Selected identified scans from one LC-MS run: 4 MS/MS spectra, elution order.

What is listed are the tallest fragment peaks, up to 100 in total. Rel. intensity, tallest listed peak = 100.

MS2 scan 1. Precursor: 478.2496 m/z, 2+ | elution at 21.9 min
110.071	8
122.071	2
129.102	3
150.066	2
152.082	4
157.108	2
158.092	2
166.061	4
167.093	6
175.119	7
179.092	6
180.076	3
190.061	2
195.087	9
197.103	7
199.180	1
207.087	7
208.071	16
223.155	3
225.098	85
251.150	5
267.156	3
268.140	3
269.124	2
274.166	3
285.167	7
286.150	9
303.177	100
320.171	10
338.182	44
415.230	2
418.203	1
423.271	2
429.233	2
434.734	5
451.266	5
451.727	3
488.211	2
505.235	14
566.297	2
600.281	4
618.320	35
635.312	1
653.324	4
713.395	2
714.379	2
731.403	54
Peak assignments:
  110.071 immonium H
  157.108 y1-18
  158.092 y1-17
  175.119 y1
  197.103 a2
  207.087 b2-18
  223.155 int(HL-28)
  225.098 b2
  251.150 int(HL)
  285.167 y2-18
  286.150 y2-17
  303.177 y2
  320.171 b3-18
  338.182 b3
  418.203 y3
  423.271 a4
  429.233 int(LISD)
  434.734 y7^2
  451.266 b4
  488.211 y4-17
  505.235 y4
  618.320 y5
  635.312 b6-18
  653.324 b6
  713.395 y6-18
  714.379 y6-17
  731.403 y6
Ranked matches:
  SHLISDQR: confident
Molecular formula: C39H66N14O14 | Explained intensity: 84% | From protein: Zinc finger protein 169 (ZNF169, Q14929) | Order not shown by the fragments: none

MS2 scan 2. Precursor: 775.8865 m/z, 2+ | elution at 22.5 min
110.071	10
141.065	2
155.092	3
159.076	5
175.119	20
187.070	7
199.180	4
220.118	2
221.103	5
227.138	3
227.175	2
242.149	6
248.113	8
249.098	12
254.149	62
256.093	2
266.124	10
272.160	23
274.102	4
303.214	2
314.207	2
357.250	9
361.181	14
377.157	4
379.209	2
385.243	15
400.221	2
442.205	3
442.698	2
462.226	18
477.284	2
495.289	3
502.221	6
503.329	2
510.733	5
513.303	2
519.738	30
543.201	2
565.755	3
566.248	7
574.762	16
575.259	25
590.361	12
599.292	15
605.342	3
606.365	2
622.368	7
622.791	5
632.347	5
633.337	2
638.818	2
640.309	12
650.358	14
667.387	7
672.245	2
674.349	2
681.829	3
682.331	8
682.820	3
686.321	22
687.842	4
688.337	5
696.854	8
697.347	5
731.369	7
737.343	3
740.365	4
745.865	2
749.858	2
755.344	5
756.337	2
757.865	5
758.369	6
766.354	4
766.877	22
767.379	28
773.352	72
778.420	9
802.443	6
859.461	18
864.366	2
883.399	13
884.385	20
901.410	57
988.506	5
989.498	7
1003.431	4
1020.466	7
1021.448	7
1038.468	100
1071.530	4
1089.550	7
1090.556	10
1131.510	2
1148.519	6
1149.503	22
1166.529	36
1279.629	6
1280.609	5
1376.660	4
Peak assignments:
  110.071 immonium H
  141.065 b2-18
  159.076 b2
  175.119 y1
  199.180 int(LL-28)
  227.175 int(LL)
  242.149 int(LQ)
  254.149 b3-18
  266.124 int(QH)
  272.160 b3
  314.207 int(SLL)
  357.250 a4
  361.181 y3
  379.209 int(LQH)
  385.243 b4
  442.205 y8-18^2
  442.698 y8-17^2
  462.226 y4
  495.289 b5-18
  510.733 y9-18^2
  513.303 b5
  519.738 y9^2
  574.762 y10-18^2
  575.259 y10-17^2
  599.292 y5
  622.368 a6
  632.347 b6-18
  633.337 b6-17
  640.309 y11^2
  650.358 b6
  686.321 y6
  687.842 y12-18^2
  688.337 y12-17^2
  696.854 y12^2
  731.369 y13-18^2
  740.365 y13^2
  755.344 y7-18
  766.877 prec-18^2
  767.379 prec-17^2
  773.352 y7
  778.420 b7
  883.399 y8-18
  884.385 y8-17
  901.410 y8
  1020.466 y9-18
  1021.448 y9-17
  1038.468 y9
  1071.530 b10-18
  1089.550 b10
  1148.519 y10-18
  1149.503 y10-17
  1166.529 y10
  1376.660 b13
Ranked matches:
  ASLLQHQSSHTGER: confident
Molecular formula: C63H103N23O23 | Explained intensity: 79% | From protein: Zinc finger protein 169 (ZNF169, Q14929) | Order not shown by the fragments: G12-E13
Likely co-fragmented peptide: GESGETEGPDSSLRK, 2+, precursor 774.86. Ions: b2 187.070, b3 274.102, y2 303.214, y4 503.329, y5 590.361, y7 802.443, y8 859.461, y9 988.506

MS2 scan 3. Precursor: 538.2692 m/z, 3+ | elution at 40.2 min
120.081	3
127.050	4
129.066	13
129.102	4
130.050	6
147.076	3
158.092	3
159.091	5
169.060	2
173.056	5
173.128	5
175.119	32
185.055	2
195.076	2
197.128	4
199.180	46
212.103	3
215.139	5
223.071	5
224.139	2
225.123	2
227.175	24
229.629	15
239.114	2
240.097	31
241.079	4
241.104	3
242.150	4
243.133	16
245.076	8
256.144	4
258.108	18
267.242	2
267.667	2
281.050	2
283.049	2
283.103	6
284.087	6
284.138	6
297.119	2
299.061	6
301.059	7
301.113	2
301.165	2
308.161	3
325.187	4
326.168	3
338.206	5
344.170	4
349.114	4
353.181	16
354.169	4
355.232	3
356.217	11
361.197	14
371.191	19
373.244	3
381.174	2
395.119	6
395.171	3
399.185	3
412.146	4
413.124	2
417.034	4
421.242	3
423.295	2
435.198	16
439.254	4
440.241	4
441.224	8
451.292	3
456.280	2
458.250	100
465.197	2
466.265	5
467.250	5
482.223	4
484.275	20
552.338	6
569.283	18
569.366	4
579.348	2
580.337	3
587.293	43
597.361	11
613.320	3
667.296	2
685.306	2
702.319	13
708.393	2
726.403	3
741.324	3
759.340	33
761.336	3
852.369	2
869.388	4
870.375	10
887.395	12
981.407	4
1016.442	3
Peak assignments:
  158.092 y1-17
  159.091 immonium W
  173.056 int(GD)
  175.119 y1
  199.180 a2
  215.139 int(IE-28)
  225.123 int(IE-18)
  227.175 b2
  229.629 y3^2
  240.097 int(EQ-18)
  242.150 int(QL)
  243.133 int(IE)
  245.076 int(DE)
  256.144 int(PW-28)
  258.108 int(EQ)
  284.138 int(PW)
  301.113 int(QGD)
  338.206 b3-18
  344.170 y2-17
  353.181 int(IEQ-18)
  356.217 b3
  361.197 y2
  371.191 int(IEQ)
  435.198 y7-18^2
  440.241 y3-18
  441.224 y3-17
  456.280 a4
  458.250 y3
  466.265 b4-18
  467.250 b4-17
  484.275 b4
  569.283 y4-18
  569.366 a5
  579.348 b5-18
  580.337 b5-17
  587.293 y4
  597.361 b5
  702.319 y5
  708.393 b6-18
  726.403 b6
  741.324 y6-18
  759.340 y6
  869.388 y7-18
  870.375 y7-17
  887.395 y7
  1016.442 y8
Ranked matches:
  LIEQLEQGDEPWR: confident
Molecular formula: C71H109N19O24 | Explained intensity: 76% | From protein: Zinc finger protein 169 (ZNF169, Q14929) | Order not shown by the fragments: none

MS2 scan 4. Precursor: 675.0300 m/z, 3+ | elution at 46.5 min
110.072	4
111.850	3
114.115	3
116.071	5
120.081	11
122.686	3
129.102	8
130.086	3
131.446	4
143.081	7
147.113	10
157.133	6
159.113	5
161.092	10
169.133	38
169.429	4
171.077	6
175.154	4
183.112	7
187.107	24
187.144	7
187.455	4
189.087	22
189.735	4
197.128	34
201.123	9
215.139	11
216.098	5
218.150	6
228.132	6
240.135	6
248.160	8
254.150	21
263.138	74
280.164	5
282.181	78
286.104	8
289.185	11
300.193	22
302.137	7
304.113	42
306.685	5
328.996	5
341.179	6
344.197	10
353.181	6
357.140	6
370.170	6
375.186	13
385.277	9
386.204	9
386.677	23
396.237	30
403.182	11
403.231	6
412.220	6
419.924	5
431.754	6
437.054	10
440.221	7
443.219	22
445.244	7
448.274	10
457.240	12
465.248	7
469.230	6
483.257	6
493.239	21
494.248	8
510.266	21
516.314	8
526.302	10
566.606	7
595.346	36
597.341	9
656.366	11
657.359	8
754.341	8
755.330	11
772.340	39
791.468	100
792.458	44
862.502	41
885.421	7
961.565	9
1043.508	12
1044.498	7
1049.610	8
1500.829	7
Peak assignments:
  116.071 y2-17^2
  120.081 immonium F
  129.102 y1-18
  130.086 y1-17
  147.113 y1
  161.092 a2
  171.077 b2-18
  189.087 b2
  248.160 y2
  286.104 b3-18
  302.137 int(SDV)
  304.113 b3
  344.197 int(PVF)
  375.186 a4
  386.204 int(VSQA)
  396.237 y7^2
  403.182 b4
  431.754 y8^2
  445.244 int(PVFT)
  448.274 y4
  595.346 y5
  772.340 b8-18
  791.468 y7
  862.502 y8
  885.421 b9-18
  961.565 y9
  1043.508 b11-18
Ranked matches:
  TSDVSQATLASVAPVFTVTK as its M+1 isotope: fairly confident
Molecular formula: C89H148N22O31 | Explained intensity: 39% | From protein: Magnesium transporter MRS2 homolog, mitochondrial (MRS2, Q9HD23) | Order not shown by the fragments: T1-S2, S5-S11, P14-V15, T17-V18

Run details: Species: Homo sapiens. The proteins had been digested by trypsin. Fragmentation mode: HCD.